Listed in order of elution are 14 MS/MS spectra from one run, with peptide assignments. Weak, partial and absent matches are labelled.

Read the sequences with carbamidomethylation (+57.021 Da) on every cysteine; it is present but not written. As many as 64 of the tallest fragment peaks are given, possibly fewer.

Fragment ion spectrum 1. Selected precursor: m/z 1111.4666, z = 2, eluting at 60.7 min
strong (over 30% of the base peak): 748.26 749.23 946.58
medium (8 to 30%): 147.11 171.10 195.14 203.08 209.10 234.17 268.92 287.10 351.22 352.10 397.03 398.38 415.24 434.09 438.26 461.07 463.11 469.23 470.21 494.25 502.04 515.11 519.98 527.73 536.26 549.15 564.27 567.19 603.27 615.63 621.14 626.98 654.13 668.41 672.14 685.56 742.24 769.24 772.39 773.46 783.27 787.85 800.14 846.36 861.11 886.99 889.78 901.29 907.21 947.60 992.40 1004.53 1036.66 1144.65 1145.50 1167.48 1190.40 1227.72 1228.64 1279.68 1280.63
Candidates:
* ETSDSTSTST[Phospho]PTPTPSTNDSK selected as M+1, weak, 50%
* ETSDSTS[Phospho]TSTPTPTPSTNDSK selected as M+1, very weak, 10%
* ETSDSTSTS[Phospho]TPTPTPSTNDSK selected as M+1, very weak, 10%
* ETSDSTST[Phospho]STPTPTPSTNDSK selected as M+1, very weak, 10%
* none of these, very weak, 20%
Peak annotations (first sequence): 147.11 [y1], 203.08 [a2], 234.17 [y2], 415.24 [b4-H2O], 463.11 [y4], 502.04 [b5-H2O], 564.27 [y5], 603.27 [b6-H2O], 621.14 [b6], 748.26 [y7], 749.23 [y7 M+1], 946.58 [y9], 947.60 [y9 M+1], 1144.65 [y11], 1145.50 [y11 M+1], 1227.72 [y12-H3PO4], 1228.64 [y12-H3PO4 M+1]

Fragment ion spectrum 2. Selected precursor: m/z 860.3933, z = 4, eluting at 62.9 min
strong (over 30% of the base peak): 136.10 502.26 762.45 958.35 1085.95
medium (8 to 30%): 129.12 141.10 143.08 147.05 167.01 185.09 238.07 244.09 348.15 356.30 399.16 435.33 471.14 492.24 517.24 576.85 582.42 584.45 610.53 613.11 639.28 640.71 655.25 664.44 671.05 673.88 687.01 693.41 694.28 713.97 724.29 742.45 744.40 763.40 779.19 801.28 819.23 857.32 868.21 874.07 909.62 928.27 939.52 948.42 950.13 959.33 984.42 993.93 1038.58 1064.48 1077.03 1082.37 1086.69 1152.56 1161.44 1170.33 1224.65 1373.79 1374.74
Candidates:
* KSS[Phospho]ETSPDSTPAPSAPASTNAPTNNKETSPEEK selected as M+1, very weak, 35%
* KS[Phospho]SETSPDSTPAPSAPASTNAPTNNKETSPEEK selected as M+1, very weak, 30%
* KSSETS[Phospho]PDSTPAPSAPASTNAPTNNKETSPEEK selected as M+1, very weak, 10%
* KSSET[Phospho]SPDSTPAPSAPASTNAPTNNKETSPEEK selected as M+1, very weak, 5%
* none of these, very weak, 20%
Peak annotations (first sequence): 129.12 [y1-H2O], 143.08 [b3-H3PO4²⁺], 147.05 [y1], 399.16 [b7²⁺], 502.26 [y4], 613.11 [b5], 639.28 [y18³⁺ or y11²⁺], 724.29 [y21³⁺], 762.45 [b15²⁺], 779.19 [b7-H2O], 801.28 [y7-H2O], 819.23 [y7], 874.07 [y16²⁺], 909.62 [y17²⁺], 948.42 [b20-H3PO4²⁺], 958.35 [y18²⁺], 984.42 [y19-H2O²⁺ or b21-H3PO4²⁺], 993.93 [y19²⁺], 1082.37 [b10-H2O], 1085.95 [y21²⁺], 1373.79 [y12]

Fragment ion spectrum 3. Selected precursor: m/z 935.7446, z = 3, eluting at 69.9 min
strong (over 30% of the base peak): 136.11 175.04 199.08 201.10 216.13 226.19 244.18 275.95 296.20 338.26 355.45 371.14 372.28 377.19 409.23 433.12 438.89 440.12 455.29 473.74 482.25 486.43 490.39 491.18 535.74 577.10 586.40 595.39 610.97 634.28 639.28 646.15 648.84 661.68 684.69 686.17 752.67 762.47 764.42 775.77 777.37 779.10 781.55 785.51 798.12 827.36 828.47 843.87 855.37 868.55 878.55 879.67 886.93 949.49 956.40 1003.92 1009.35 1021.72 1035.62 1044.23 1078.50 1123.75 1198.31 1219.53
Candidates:
* SAHLADT[Phospho]STDASISCEEATSSQEAKK selected as M+1, very weak, 20%
* SAHLADTSTDASIS[Phospho]CEEATSSQEAKK selected as M+1, very weak, 20%
* SAHLADTS[Phospho]TDASISCEEATSSQEAKK selected as M+1, very weak, 20%
* SAHLADTST[Phospho]DASISCEEATSSQEAKK selected as M+1, very weak, 15%
* none of these, very weak, 25%
Peak annotations (first sequence): 296.20 [b3], 409.23 [b4], 595.39 [b6], 777.37 [y7], 878.55 [y8], 879.67 [y8 M+1], 949.49 [y9], 1078.50 [y10]

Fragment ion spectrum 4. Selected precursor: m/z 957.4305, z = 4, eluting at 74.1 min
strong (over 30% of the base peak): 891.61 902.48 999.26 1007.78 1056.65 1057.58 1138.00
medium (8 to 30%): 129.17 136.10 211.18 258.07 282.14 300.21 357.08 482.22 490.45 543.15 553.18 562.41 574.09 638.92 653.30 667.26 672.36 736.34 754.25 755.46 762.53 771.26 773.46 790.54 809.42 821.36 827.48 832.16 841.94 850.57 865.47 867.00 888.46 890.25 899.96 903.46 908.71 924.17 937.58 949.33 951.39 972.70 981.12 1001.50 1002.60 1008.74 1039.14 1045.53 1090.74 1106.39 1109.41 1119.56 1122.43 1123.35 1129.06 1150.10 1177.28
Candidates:
* AEGSHANSPDSSNSN[Deamidated]GTTPISTKDSSS[Phospho]QLDNELNRK, moderate, 70%
* AEGSHANSPDSSN[Deamidated]SNGTTPISTKDSSS[Phospho]QLDNELNRK, very weak, 15%
* none of these, very weak, 15%
Peak annotations (first sequence): 129.17 [y1-H2O], 258.07 [b3], 482.22 [b5], 553.18 [b6], 667.26 [b7], 754.25 [b8], 755.46 [y6-H2O], 773.46 [y6], 888.46 [y7], 902.48 [y16-H3PO4²⁺], 949.33 [b10-NH3], 951.39 [y16²⁺], 1001.50 [y8], 1007.78 [y18-H3PO4²⁺ or y17²⁺], 1056.65 [y18²⁺], 1057.58 [b22²⁺], 1122.43 [b12-H2O], 1123.35 [b12-NH3]

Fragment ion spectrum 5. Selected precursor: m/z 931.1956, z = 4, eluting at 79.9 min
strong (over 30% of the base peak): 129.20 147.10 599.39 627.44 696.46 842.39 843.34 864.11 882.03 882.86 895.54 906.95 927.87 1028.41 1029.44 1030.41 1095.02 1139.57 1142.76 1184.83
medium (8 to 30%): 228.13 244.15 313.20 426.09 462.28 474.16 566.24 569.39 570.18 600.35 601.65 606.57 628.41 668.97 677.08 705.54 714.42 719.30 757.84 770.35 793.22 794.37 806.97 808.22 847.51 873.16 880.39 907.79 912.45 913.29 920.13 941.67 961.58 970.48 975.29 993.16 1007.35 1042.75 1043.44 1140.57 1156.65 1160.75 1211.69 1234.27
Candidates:
* KVAAEQPSTLNAESIKGEDS[Phospho]GSADVQSVQDHESVK selected as M+1, weak, 60%
* KVAAEQPSTLNAES[Phospho]IKGEDSGSADVQSVQDHESVK selected as M+1, very weak, 20%
* KVAAEQPSTLNAESIKGEDSGS[Phospho]ADVQSVQDHESVK selected as M+1, very weak, 15%
Source protein: Cell wall assembly regulator SMI1 (SMI1, P32566)
Peak annotations (first sequence): 147.10 [y1], 228.13 [b2], 462.28 [y4], 599.39 [y5], 627.44 [b6], 628.41 [b6 M+1], 714.42 [y6], 770.35 [b15²⁺], 842.39 [y7], 843.34 [y7 M+1], 912.45 [b9], 1028.41 [y9], 1139.57 [b11], 1142.76 [y22-H3PO4²⁺], 1156.65 [y10], 1184.83 [b24-H3PO4²⁺], 1234.27 [b25-H3PO4²⁺]

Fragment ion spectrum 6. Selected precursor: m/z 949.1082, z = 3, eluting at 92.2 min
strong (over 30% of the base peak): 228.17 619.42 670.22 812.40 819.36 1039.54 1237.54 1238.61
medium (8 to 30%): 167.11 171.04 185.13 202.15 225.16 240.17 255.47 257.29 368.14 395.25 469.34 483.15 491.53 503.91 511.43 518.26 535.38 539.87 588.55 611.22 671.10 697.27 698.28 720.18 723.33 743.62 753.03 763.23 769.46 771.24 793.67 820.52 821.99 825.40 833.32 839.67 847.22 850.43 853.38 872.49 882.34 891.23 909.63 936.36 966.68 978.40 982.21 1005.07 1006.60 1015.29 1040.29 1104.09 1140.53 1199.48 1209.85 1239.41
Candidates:
* LNSAAAAAAAAAS[Phospho]PSNSTPTGYTAEQQSR selected as M+1, weak, 45%
* LNSAAAAAAAAASPSNST[Phospho]PTGYTAEQQSR selected as M+1, very weak, 20%
* LNSAAAAAAAAASPS[Phospho]NSTPTGYTAEQQSR selected as M+1, very weak, 10%
* LNSAAAAAAAAASPSNS[Phospho]TPTGYTAEQQSR selected as M+1, very weak, 10%
* none of these, very weak, 15%
Source protein: Inhibitory regulator protein IRA2 (IRA2, P19158)
Peak annotations (first sequence): 228.17 [b2], 368.14 [b4-H2O], 518.26 [y4], 619.42 [y11²⁺], 670.22 [b8 or y12²⁺], 723.33 [b9-H2O], 812.40 [b10], 819.36 [y7], 820.52 [y7 M+1], 853.38 [b19²⁺ or y16-H2O²⁺], 1039.54 [y9], 1140.53 [y10], 1237.54 [y11], 1238.61 [y11 M+1]

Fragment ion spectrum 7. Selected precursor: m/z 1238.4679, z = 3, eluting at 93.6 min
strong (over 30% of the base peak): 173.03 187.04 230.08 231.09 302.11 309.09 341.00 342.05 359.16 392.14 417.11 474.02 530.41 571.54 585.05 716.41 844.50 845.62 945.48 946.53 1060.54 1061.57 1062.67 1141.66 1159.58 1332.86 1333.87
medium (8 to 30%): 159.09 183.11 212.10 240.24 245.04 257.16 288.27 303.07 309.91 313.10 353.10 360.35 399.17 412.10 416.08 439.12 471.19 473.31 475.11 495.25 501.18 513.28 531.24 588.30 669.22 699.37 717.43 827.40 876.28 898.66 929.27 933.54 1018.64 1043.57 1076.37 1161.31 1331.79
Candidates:
* EAGN[Deamidated]GEDADDNEDDDDDDDDEDGDVDTQWNLRK, moderate, 75%
* EAGNGEDADDNEDDDDDDDDEDGDVDTQWNLRK selected as M+1, very weak, 5%
* EAGNGEDADDN[Deamidated]EDDDDDDDDEDGDVDTQWNLRK, very weak, 5%
* none of these, very weak, 15%
Source protein: Importin subunit beta-2 (KAP104, P38217)
Peak annotations (first sequence): 159.09 [immonium W], 173.03 [a2], 183.11 [b2-H2O], 230.08 [a3], 399.17 [y3-NH3], 412.10 [b5-H2O], 473.31 [y7²⁺], 513.28 [y4-NH3], 530.41 [y4], 531.24 [y4 M+1], 699.37 [y5-NH3], 716.41 [y5], 717.43 [y5 M+1], 827.40 [y6-NH3], 844.50 [y6], 945.48 [y7], 946.53 [y7 M+1], 1018.64 [y17²⁺], 1043.57 [y8-NH3], 1060.54 [y8], 1061.57 [y8 M+1], 1076.37 [y18²⁺], 1159.58 [y9], 1331.79 [y11]

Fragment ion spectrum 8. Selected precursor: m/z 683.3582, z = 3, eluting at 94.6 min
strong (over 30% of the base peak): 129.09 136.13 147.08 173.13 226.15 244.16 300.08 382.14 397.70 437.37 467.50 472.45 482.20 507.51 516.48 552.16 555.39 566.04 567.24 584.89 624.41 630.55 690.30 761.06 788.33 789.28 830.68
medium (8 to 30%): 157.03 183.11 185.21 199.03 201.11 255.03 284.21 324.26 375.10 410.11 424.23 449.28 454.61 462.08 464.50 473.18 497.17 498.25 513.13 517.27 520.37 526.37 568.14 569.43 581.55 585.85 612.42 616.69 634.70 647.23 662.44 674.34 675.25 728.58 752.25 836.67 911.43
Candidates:
* RRSFYTAS[Phospho]PLLSSGSIPK selected as M+1, weak, 40%
* RRSFYT[Phospho]ASPLLSSGSIPK selected as M+1, very weak, 10%
* RRSFY[Phospho]TASPLLSSGSIPK selected as M+1, very weak, 10%
* none of these, weak, 40%
Peak annotations (first sequence): 129.09 [a1 or y1-H2O], 136.13 [immonium Y], 147.08 [y1], 157.03 [b2²⁺], 226.15 [y2-H2O], 244.16 [y2], 581.55 [b10-H3PO4²⁺], 630.55 [b10²⁺], 788.33 [y8]

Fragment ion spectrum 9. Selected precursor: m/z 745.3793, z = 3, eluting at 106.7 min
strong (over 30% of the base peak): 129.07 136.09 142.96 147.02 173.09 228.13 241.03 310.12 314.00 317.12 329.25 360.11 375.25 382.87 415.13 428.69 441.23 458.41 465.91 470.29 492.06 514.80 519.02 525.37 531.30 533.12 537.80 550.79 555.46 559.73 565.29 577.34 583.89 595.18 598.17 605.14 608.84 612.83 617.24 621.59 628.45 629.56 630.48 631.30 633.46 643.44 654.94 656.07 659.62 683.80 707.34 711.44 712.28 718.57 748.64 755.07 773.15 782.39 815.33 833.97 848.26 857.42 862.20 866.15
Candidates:
* AAADLPPSM[Oxidation]IQMEPKS[Phospho]PILK selected as M+1, very weak, 25%
* AAADLPPSMIQM[Oxidation]EPKS[Phospho]PILK selected as M+1, very weak, 25%
* none of these, weak, 50%
Peak annotations (first sequence): 142.96 [b2], 147.02 [y1], 470.29 [y4], 712.28 [parent-H3PO4³⁺], 848.26 [y14²⁺]

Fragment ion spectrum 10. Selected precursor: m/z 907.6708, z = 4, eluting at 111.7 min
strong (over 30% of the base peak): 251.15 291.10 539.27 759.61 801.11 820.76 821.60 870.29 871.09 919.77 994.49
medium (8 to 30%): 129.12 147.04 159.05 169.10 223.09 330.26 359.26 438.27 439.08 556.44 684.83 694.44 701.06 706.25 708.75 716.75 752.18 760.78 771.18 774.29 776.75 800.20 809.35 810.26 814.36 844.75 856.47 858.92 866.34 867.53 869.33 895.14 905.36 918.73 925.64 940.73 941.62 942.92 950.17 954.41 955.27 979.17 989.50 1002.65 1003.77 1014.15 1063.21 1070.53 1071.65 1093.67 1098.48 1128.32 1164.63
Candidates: unknown

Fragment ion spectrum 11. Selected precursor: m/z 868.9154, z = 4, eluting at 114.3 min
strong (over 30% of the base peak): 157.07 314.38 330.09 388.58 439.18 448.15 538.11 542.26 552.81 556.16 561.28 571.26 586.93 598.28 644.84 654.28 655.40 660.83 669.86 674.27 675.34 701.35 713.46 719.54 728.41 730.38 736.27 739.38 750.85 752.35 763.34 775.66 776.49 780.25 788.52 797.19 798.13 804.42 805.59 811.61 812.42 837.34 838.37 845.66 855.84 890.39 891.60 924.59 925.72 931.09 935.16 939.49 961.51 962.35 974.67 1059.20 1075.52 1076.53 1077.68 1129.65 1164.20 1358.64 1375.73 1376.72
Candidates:
* RNS[Phospho]VSKPQNSEENASTSSINDANASELLGMLK selected as M+1, weak, 60%
* RNSVS[Phospho]KPQNSEENASTSSINDANASELLGMLK selected as M+1, very weak, 20%
* RNSVSKPQNS[Phospho]EENASTSSINDANASELLGMLK selected as M+1, very weak, 10%
* none of these, very weak, 10%
Source protein: m7GpppN-mRNA hydrolase (DCP2, P53550)
Peak annotations (first sequence): 439.18 [b4-H3PO4], 448.15 [y4], 561.28 [y5], 654.28 [b6-H3PO4 or b11²⁺], 674.27 [y6], 675.34 [y6 M+1], 752.35 [b6], 890.39 [y8], 961.51 [y9], 1075.52 [y10], 1375.73 [y13]

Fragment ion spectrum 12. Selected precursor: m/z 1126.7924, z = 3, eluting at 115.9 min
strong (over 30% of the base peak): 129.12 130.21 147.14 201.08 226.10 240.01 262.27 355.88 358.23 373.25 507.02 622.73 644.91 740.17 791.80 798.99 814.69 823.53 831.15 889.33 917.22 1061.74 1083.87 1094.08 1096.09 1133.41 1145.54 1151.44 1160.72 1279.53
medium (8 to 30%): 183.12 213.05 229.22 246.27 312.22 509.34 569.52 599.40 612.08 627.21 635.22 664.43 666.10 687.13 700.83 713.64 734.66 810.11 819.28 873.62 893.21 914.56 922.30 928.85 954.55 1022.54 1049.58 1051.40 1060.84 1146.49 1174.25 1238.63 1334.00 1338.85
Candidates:
* TQS[Phospho]SES[Phospho]RLYELSAEDLEKEEEEEDEDK selected as M+1, very weak, 15%
* TQSS[Phospho]ES[Phospho]RLYELSAEDLEKEEEEEDEDK selected as M+1, very weak, 10%
* TQS[Phospho]SESRLY[Phospho]ELSAEDLEKEEEEEDEDK selected as M+1, very weak, 10%
* TQSSESRLY[Phospho]ELS[Phospho]AEDLEKEEEEEDEDK selected as M+1, very weak, 10%
* none of these, weak, 55%
Peak annotations (first sequence): 129.12 [y1-H2O], 147.14 [y1], 213.05 [b2-NH3], 262.27 [y2], 635.22 [y5], 819.28 [y13²⁺], 893.21 [y7], 928.85 [b15²⁺], 1022.54 [y8], 1049.58 [b8], 1083.87 [y18²⁺], 1094.08 [parent-H3PO4³⁺], 1151.44 [y9], 1279.53 [y10]

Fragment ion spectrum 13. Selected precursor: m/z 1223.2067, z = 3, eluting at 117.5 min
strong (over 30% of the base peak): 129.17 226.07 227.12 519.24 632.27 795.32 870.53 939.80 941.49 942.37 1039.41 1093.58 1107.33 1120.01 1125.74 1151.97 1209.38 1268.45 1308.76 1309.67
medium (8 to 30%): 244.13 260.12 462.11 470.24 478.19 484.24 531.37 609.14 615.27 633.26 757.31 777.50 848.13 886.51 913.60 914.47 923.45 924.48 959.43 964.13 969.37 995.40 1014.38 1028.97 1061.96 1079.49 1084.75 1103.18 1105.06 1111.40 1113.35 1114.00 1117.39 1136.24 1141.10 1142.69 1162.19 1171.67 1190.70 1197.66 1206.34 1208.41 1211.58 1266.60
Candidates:
* AS[Phospho]SASRTNLAPNNT[Phospho]STSS[Phospho]LMKPESSLYLGNSNK, very weak, 15%
* AS[Phospho]SASRTNLAPNNTS[Phospho]TSS[Phospho]LMKPESSLYLGNSNK, very weak, 15%
* ASSAS[Phospho]RTNLAPNNT[Phospho]STSS[Phospho]LMKPESSLYLGNSNK, very weak, 15%
* ASS[Phospho]ASRTNLAPNNT[Phospho]STSS[Phospho]LMKPESSLYLGNSNK, very weak, 10%
* none of these, weak, 45%
Peak annotations (first sequence): 129.17 [y1-H2O], 244.13 [y2-NH3], 260.12 [y5²⁺], 462.11 [y4], 484.24 [b5], 519.24 [y5], 615.27 [y6-NH3], 632.27 [y6], 633.26 [y6 M+1], 757.31 [b8-H3PO4], 795.32 [y7], 941.49 [b10-H3PO4], 942.37 [b10-H3PO4 M+1], 995.40 [y9], 1039.41 [b10], 1061.96 [y19²⁺], 1171.67 [b21-H2O²⁺], 1190.70 [parent-H3PO4³⁺], 1209.38 [y21²⁺], 1211.58 [y11], 1266.60 [b13-H3PO4 or y22²⁺], 1308.76 [y12], 1309.67 [y12 M+1]

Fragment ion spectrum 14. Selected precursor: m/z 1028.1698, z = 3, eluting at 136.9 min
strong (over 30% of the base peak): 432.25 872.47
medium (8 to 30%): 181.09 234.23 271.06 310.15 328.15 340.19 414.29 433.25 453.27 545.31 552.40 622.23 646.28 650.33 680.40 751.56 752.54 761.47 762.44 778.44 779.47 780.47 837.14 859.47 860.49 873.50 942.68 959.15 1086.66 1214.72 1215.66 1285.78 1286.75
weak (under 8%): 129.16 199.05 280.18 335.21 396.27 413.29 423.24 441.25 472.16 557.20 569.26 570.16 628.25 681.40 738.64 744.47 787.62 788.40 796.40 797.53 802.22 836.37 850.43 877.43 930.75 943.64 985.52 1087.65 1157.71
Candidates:
* RNS[Phospho]LVKVPTVGS[Phospho]Y[Phospho]GVAGATLPETIPTSK, moderate, 65%
* RNS[Phospho]LVKVPT[Phospho]VGS[Phospho]YGVAGATLPETIPTSK, very weak, 15%
* RNS[Phospho]LVKVPT[Phospho]VGSY[Phospho]GVAGATLPETIPTSK, very weak, 15%
Source protein: Increased sodium tolerance protein 2 (IST2, P38250)
Peak annotations (first sequence): 234.23 [y2], 271.06 [b2], 335.21 [y3], 340.19 [b3-H3PO4], 414.29 [y4-H2O], 432.25 [y4], 433.25 [y4 M+1], 453.27 [b4-H3PO4], 545.31 [y5], 552.40 [b5-H3PO4], 646.28 [y6], 650.33 [b5], 680.40 [b6-H3PO4], 681.40 [b6-H3PO4 M+1], 761.47 [b6-NH3], 762.44 [b6-NH3 M+1], 778.44 [b6], 779.47 [b7-H3PO4], 780.47 [b7-H3PO4 M+1], 850.43 [b15-H3PO4²⁺], 859.47 [b7-H2O], 872.47 [y8], 873.50 [y8 M+1], 985.52 [y9], 1086.66 [y10], 1087.65 [y10 M+1], 1157.71 [y11], 1214.72 [y12], 1215.66 [y12 M+1], 1285.78 [y13], 1286.75 [y13 M+1]

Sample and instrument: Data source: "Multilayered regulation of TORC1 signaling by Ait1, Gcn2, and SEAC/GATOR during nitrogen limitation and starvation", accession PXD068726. Species of origin: Saccharomyces cerevisiae. Digest: trypsin. Instrument: Orbitrap Fusion Lumos. Fragment tolerance: 0.5 m/z.